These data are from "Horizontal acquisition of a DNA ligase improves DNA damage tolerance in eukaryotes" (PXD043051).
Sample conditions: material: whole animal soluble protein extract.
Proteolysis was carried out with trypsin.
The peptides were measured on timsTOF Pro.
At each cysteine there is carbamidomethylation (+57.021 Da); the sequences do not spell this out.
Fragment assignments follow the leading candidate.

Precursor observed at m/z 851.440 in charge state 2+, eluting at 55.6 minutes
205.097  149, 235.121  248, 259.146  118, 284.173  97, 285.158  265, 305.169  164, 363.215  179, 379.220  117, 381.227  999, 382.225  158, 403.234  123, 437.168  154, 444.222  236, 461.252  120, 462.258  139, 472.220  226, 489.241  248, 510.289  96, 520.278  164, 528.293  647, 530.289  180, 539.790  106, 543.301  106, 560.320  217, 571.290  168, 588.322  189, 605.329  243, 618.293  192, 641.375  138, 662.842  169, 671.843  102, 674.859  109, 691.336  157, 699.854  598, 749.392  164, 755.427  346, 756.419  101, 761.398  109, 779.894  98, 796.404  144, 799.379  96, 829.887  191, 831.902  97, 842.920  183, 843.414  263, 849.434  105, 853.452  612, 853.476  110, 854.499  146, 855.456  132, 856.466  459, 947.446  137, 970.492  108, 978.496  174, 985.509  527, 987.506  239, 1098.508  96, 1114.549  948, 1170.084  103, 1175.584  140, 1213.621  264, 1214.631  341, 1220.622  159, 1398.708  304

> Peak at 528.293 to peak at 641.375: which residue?
gap=113.082; residue=leucine or isoleucine (L/I); residue mass=113.084

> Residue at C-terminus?
Residue: lysine (K).

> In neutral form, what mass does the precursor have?
1700.865 Da, the result of (m/z minus 1.00728) times 2.

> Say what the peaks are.
284.173 (y2), 381.227 (y3), 528.293 (y4), 641.375 (y5), 755.427 (y6), 856.466 (y7), 985.509 (y8), 1114.549 (y9), 1213.621 (y10), 1398.708 (y12), 699.854 (y12 2+), 749.392 (y13 2+), 205.097 (b2), 489.241 (b5), 588.322 (b6), 947.446 (b9), 363.215 (y3-H2O), 662.842 (y11-NH3 2+), 691.336 (y12-NH3 2+), 472.220 (b5-NH3), 571.290 (b6-NH3), 461.252 (a5), 560.320 (a6), 842.920 (precursor-NH3 2+), 235.121 (internal PH), 285.158 (internal VGQ), 843.414 (precursor-NH3 2+ iso1), 1214.631 (y10 iso1)

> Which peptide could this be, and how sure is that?
1) GFVGQVEETNLFPHK (confidence 99%)

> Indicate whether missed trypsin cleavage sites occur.
It has none.

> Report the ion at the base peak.
mz=381.227; ion=y3; description=the last 3 residues (PHK), charge 1+

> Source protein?
Transmembrane 9 superfamily member (EDS130_LOCUS17046, A0A814JW92, Adineta ricciae), residues 144 to 158; number of other genes with the same peptide: 8.